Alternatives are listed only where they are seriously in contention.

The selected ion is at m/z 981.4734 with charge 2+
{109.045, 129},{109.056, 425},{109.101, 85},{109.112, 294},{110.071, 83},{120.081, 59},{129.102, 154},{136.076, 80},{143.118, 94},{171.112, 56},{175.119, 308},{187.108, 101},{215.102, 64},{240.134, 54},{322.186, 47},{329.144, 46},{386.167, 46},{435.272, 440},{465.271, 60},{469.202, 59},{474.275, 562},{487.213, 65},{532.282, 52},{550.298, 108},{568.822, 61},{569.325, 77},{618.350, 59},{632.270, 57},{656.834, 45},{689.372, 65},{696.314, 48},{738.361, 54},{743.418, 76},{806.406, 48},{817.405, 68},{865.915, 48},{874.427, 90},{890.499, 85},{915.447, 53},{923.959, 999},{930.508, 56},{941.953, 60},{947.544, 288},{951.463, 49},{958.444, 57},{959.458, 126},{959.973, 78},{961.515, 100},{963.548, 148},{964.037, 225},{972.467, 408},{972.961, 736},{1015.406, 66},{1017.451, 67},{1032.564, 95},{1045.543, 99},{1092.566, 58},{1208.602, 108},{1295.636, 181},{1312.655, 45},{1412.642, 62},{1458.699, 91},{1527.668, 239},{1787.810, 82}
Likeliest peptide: DVNGTYSYDQIRDLFR
Certainty: 0.99
Close rivals: -
Modifications: none
Calculated mass: 1960.9279 Da
Error: +2.2 ppm
Share of listed intensity explained: 61%
From protein: beta-N-acetylhexosaminidase (Amuc_1924, B2UNM1)
Location: 189-204
Precursor neutral mass: 1960.932 Da
Fragment matches:
mz,ion
923.959,y15++
972.961,precursor-NH3++
435.272,y3+
972.467,precursor-H2O++
175.119,y1+
947.544,y7+
1527.668,b13+
1295.636,y10-NH3+
1208.602,y9-NH3+
550.298,y4+
187.108,a2+
1045.543,y8-NH3+
1458.699,y11-NH3+
874.427,y14++
1787.810,b15+
136.076,immonium Y
817.405,y13++
1015.406,b9+
689.372,y5-NH3+
487.213,b5+
215.102,b2+
1412.642,b12+
120.081,immonium F
469.202,b5-H2O+
632.270,b6-H2O+
930.508,y7-NH3+
738.361,y11++
915.447,y15-NH3++
532.282,y4-H2O+
865.915,y14-NH3++
322.186,y2+
329.144,b3+
386.167,b4+
656.834,y10++
1312.655,y10+

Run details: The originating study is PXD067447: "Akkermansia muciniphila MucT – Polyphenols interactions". Sample from Akkermansia muciniphila ATCC BAA-835. Recorded for this sample: strain: MucT (ATCC BAA-835); material: cells; medium: basal medium; treatment: vehicle control; time: 12 h. Enzyme: trypsin. Acquired on Orbitrap Exploris 480 with HCD.